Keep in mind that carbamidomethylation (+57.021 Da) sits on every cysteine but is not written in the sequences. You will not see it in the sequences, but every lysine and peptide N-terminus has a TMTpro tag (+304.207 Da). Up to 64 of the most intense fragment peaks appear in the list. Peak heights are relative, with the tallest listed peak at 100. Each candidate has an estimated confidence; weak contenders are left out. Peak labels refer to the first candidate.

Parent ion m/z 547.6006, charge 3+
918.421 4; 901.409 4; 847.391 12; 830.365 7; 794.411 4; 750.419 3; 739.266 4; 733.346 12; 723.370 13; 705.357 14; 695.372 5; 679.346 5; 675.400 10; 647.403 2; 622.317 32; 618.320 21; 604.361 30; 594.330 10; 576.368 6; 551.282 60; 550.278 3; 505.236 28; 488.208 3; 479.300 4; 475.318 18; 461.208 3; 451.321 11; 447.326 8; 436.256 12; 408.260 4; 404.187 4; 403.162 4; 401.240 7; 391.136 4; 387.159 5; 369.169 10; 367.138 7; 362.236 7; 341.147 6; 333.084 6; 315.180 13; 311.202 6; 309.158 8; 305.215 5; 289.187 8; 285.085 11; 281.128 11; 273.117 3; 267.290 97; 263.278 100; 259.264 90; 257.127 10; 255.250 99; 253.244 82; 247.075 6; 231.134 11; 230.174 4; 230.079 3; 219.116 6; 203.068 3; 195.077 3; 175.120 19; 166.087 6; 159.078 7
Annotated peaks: 175.120 [y1], 404.187 [y3], 505.236 [y4], 618.320 [y5], 733.346 [y6], 847.391 [y7], 918.421 [y8], 436.256 [b1], 551.282 [b2], 622.317 [b3], 723.370 [b4], 794.411 [b5], 273.117 [y2-NH3], 387.159 [y3-NH3], 488.208 [y4-NH3], 830.365 [y7-NH3], 901.409 [y8-NH3], 705.357 [b4-H2O], 408.260 [a1], 594.330 [a3], 695.372 [a4], 305.215 [whole tag]
Sequence: MDATANDITNDR 0.99
Calculated monoisotopic mass: 1639.7796 Da
Explained intensity: 27%
Bonds covered: 10 of 11
Order not fixed by the main ion series: N10-D11

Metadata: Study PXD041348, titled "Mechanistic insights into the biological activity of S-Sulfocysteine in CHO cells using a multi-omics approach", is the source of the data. The sample comes from Cricetulus griseus. Conditions of this sample: run type: fraction series; strain: CHO-K1 GS; material: cells; extract: tryptic peptides, high pH reversed-phase fraction; fraction: fraction 1. Protein cleavage by trypsin. The instrument used was timsTOF Pro.